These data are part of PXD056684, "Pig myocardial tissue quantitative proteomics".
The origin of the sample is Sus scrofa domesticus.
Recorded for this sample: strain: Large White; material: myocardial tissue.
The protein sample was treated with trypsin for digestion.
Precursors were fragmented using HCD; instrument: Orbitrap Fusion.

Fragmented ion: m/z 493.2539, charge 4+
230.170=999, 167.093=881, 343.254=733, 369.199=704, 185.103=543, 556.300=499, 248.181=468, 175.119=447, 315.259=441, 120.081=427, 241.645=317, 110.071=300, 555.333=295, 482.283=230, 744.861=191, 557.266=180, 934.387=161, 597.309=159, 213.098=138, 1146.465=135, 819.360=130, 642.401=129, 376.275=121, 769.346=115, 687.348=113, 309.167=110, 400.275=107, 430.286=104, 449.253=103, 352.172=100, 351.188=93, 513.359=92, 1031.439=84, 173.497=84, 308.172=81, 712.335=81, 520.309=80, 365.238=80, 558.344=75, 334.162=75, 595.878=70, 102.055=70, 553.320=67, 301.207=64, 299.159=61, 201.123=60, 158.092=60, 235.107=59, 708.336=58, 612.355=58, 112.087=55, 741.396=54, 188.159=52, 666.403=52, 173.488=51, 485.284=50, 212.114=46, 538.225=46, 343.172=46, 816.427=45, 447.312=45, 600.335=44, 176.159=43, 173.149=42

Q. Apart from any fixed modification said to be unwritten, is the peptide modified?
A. Yes. Modification entry: a TMT 6/10/11-plex tag on the N-terminus and carbamidomethylation on H13.

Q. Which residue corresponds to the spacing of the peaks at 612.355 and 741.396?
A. gap=129.041; residue=glutamate (E); residue mass=129.043

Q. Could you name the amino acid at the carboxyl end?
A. Arginine (R)

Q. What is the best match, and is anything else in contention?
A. (+229.16)-IPDGERVDFDDIH(+57.02)R [fairly confident, 90%]

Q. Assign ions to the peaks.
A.
mz,ion
102.06,Imm-E
110.07,Imm-H
112.09,Imm-R-NH3
120.08,Imm-F
158.09,y1-NH3
175.12,y1
185.10,y2^2
230.17,intact tag
241.65,y3^2
299.16,y4^2
308.17,IH(+57.02) internal
315.26,a1
343.17,GER internal
343.25,b1
351.19,y2-H2O
352.17,y2-NH3
369.20,y2
449.25,b6^2
482.28,y3
538.23,DDIH(+57.02) internal
555.33,b3
556.30,b8^2
597.31,y4
612.36,b4
687.35,b10^2
708.34,y11^2
712.34,y5
741.40,b5
744.86,b11^2

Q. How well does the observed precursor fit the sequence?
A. theoretical_mz=493.2537; error=+0.4 ppm.